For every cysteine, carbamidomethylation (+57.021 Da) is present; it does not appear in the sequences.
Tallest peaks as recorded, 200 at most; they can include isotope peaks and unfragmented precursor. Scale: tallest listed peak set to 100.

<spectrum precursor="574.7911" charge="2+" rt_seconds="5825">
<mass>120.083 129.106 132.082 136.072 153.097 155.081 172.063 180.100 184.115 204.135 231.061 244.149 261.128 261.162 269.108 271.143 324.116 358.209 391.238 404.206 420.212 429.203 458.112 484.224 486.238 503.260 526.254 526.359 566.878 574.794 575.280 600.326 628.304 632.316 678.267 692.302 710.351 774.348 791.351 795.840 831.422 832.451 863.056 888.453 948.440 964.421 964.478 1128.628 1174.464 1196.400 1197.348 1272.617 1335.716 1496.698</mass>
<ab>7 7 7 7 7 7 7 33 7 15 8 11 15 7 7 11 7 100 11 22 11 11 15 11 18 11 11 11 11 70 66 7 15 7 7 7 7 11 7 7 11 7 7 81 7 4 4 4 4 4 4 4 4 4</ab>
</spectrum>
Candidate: IM[Oxidation]GPNYVPGGK
P(correct): 0.99
Modified residues: oxidation on M2
Molecular formula: C51H81N13O15S
Mass error: -1.7 ppm
Backbone bonds with an ion: 5 of 10
Residues whose order the peaks leave open: I1-M2, P4-Y6, P8-G9, G10-K11
Fragment annotation: 204.135 y2, 261.128 b2, 358.209 y4, 574.794 precursor++, 628.304 b6-CH4SO, 692.302 b6, 774.348 b7-NH3, 831.422 y8, 888.453 y9

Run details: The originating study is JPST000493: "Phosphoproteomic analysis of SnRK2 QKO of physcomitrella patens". The sample: organism: Physcomitrella patens. The protease used was trypsin. MS used: TripleTOF 5600.